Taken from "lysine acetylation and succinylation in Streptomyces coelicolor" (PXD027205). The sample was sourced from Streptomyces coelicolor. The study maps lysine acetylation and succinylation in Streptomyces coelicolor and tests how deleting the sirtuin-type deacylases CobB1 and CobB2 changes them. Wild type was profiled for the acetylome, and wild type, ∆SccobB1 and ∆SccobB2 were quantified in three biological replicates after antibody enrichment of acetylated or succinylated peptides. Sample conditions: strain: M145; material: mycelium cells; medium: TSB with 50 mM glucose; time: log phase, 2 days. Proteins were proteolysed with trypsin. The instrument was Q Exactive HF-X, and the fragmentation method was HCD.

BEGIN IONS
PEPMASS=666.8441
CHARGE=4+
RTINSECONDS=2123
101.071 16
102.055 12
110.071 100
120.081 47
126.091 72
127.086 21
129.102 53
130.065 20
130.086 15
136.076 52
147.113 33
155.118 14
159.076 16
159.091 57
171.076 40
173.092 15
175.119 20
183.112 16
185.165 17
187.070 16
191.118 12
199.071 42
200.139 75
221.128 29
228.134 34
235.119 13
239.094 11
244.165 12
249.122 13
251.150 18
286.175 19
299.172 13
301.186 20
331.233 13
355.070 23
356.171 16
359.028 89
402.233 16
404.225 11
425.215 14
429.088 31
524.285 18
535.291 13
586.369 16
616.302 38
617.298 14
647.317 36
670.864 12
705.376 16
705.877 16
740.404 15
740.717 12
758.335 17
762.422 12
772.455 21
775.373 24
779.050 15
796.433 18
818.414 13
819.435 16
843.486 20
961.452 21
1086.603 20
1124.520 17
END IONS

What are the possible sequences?
- NLAFHLSGHILHSIYWQNMTGPK | 0.99

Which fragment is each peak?
| m/z | ion |
|---|---|
| 101.071 | imm(Q) |
| 110.071 | imm(H) |
| 120.081 | imm(F) |
| 129.102 | y1-H2O |
| 130.086 | y1-NH3 |
| 136.076 | imm(Y) |
| 147.113 | y1 |
| 159.076 | TG internal |
| 159.091 | imm(W) |
| 200.139 | a2 |
| 228.134 | b2 |
| 244.165 | y2 |
| 251.150 | HL internal |
| 299.172 | b3 |
| 301.186 | y3 |
| 356.171 | AFH internal |
| 402.233 | y4 |
| 647.317 | y6 |
| 670.864 | b12²⁺ |
| 705.376 | b13-H2O²⁺ |
| 705.877 | b13-H2O²⁺ M+1 |
| 775.373 | y7 |
| 961.452 | y8 |
| 1124.520 | y9 |

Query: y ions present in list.
y1, y2, y3, y4, y6, y7, y8 and y9.

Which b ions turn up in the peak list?
b2, b3 and b12.

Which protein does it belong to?
Superoxide dismutase (sodF2, Q7AKR0), residues 65 to 87.

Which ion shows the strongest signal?
The ion imm(H) gives the peak at m/z 110.071; it corresponds to the immonium ion of histidine.